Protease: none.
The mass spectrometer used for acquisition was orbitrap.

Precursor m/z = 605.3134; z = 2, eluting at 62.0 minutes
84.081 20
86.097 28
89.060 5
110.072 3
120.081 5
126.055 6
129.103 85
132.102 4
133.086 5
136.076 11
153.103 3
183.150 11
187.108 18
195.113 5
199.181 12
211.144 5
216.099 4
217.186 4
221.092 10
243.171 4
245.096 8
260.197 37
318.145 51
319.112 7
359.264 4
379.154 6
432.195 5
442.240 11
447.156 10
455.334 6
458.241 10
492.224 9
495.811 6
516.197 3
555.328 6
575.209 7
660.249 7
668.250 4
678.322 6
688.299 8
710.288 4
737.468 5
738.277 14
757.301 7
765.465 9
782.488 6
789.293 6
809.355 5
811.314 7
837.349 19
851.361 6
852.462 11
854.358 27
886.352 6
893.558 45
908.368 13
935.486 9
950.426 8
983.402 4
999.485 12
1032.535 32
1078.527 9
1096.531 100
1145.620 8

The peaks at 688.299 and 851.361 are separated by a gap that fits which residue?
That is a gap of 163.062, so it matches tyrosine (Y) (residue mass 163.063).

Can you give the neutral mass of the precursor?
That works out to 1208.612 Da: (m/z − 1.00728) × 2.

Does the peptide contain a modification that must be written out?
Yes. On the peptide: oxidation on M3.

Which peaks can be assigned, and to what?
ion	m/z
y1	132.102
y2	260.197
y3	359.264
y8	999.485
y9	1096.531
b2	211.144
b6	688.299
b7	851.361
b8	950.426
b9	1078.527
y2-NH3	243.171
y8-CH4SO	935.486
y9-CH4SO	1032.535
a2	183.150
PM(ox)SD internal	447.156
PM(ox)SDQ internal	575.209
PM(ox)SDQY internal	738.277
imm(K-NH3)	84.081
imm(L/I)	86.097
imm(Y)	136.076

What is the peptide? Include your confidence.
- LPM(ox)SDQYVKL | 99%

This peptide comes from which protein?
AP-3 complex subunit delta-1 (AP3D1, O14617), residues 718 to 727.

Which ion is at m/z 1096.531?
That's y9 at m/z 1096.531, in other words the last 9 residues (PMSDQYVKL), charge 1+.

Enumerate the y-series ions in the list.
y1, y2, y3, y8 and y9.

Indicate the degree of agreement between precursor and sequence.
Calculation gives m/z 605.3128, hence an error of +0.9 ppm.